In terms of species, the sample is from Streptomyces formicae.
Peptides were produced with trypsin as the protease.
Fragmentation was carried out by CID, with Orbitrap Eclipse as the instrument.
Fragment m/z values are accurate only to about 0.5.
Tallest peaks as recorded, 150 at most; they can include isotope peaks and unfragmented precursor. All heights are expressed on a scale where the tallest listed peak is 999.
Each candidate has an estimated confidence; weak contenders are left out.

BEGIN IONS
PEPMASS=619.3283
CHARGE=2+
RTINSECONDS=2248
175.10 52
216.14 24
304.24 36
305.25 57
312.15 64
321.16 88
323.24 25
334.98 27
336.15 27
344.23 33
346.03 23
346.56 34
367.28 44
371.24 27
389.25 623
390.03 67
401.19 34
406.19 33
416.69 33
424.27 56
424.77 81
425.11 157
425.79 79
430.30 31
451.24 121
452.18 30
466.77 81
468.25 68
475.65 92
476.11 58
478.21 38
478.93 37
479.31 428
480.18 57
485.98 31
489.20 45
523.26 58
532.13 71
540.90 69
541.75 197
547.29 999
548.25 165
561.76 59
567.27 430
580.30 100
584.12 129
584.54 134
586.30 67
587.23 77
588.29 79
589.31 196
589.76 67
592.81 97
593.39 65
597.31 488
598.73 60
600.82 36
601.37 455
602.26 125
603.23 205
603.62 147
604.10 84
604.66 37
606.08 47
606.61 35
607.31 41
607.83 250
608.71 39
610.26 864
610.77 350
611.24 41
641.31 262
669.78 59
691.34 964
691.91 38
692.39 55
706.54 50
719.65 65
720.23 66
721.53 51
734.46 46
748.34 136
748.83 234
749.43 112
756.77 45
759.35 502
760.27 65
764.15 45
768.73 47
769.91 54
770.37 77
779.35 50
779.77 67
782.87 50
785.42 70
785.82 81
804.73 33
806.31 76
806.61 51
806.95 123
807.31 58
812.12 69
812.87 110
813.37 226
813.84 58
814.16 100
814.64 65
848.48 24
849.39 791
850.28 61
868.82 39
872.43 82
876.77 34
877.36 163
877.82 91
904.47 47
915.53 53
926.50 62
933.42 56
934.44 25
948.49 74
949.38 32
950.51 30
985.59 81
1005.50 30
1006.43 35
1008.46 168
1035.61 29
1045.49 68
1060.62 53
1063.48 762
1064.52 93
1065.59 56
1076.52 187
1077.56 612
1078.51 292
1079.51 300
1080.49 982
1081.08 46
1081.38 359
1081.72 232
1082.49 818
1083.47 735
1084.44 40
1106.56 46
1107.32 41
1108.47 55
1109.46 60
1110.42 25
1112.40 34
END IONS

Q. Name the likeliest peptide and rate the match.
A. [TMTpro]-YEHDTLR
Estimated probability: 85%
Other possibilities: anything else, probability 15%

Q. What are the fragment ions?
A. 175.10 -> y1; 321.16 -> y5++; 371.24 -> y3-H2O; 389.25 -> y3; 468.25 -> b1; 580.30 -> b2-NH3; 597.31 -> b2; 610.26 -> precursor-H2O++; 641.31 -> y5; 734.46 -> b3; 770.37 -> y6; 849.39 -> b4; 850.28 -> b4 M+1; 1045.49 -> b6-H2O; 1063.48 -> b6; 1064.52 -> b6 M+1